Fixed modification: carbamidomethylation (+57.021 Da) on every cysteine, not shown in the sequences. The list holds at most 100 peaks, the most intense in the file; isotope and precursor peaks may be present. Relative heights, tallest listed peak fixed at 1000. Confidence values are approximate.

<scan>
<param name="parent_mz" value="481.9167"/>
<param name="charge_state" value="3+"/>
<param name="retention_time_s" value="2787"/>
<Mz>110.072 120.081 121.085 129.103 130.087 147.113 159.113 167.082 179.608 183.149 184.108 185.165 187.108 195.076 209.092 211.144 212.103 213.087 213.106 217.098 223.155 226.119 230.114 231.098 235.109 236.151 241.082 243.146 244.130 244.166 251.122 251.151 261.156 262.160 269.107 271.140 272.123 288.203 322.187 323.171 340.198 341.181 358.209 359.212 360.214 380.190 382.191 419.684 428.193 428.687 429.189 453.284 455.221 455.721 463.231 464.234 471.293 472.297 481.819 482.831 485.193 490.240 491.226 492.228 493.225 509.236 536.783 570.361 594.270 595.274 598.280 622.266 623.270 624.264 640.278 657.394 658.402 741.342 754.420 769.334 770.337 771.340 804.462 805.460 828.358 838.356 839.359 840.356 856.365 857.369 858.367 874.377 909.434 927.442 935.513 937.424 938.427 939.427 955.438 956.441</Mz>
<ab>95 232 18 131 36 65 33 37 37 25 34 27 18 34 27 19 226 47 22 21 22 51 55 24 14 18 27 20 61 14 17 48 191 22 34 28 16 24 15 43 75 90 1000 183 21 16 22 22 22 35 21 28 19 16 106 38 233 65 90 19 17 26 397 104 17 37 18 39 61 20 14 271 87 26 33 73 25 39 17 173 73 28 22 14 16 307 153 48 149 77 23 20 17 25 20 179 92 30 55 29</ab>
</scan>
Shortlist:
1. Q[+0.9840]ELHMFSVIPNK, very strong
Chemical formula: C65H102N16O19S; Calculated mass: 1442.7228 Da; Source protein: Carbohydrate sulfotransferase 15 (CHST15, Q7LFX5); Protein positions: 179-190; Protein's organism: Homo sapiens; Precursor neutral mass: 1442.728 Da; Stretches of unproven order: Q1-L3
Fragment annotation: 147.113 is y1; 261.156 is y2; 358.209 is y3; 179.608 is y3++; 471.293 is y4; 236.151 is y4++; 570.361 is y5; 657.394 is y6; 804.462 is y7; 536.783 is y9++; 509.236 is b4; 640.278 is b5; 874.377 is b7; 129.103 is y1-H2O; 130.087 is y1-NH3; 243.146 is y2-H2O; 244.130 is y2-NH3; 340.198 is y3-H2O; 341.181 is y3-NH3; 453.284 is y4-H2O; 241.082 is b2-H2O; 491.226 is b4-H2O; 622.266 is b5-H2O; 769.334 is b6-H2O; 856.365 is b7-H2O; 428.687 is b7-H2O++; 955.438 is b8-H2O; 231.098 is a2; 159.113 is internal-SV-CO; 183.149 is internal-IP-CO; 184.108 is internal-PN-CO; 187.108 is internal-SV; 211.144 is internal-IP; 212.103 is internal-PN; 217.098 is internal-FS-H2O; 223.155 is internal-LH-CO; 235.109 is internal-FS; 251.151 is internal-LH; 269.107 is internal-HM; 380.190 is internal-ELH; 382.191 is internal-LHM; 110.072 is Imm-H; 120.081 is Imm-F; 121.085 is Imm-F M+1; 213.106 is internal-PN M+1; 262.160 is y2 M+1; 359.212 is y3 M+1; 360.214 is y3 M+2; 429.189 is b7-H2O++ M+1; 472.297 is y4 M+1; 492.228 is b4-H2O M+1; 623.270 is b5-H2O M+1; 658.402 is y6 M+1; 770.337 is b6-H2O M+1; 771.340 is b6-H2O M+2; 805.460 is y7 M+1; 857.369 is b7-H2O M+1; 858.367 is b7-H2O M+2; 956.441 is b8-H2O M+1

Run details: The sample analysed here came from Homo sapiens. The protease here was trypsin. Acquired with HCD fragmentation.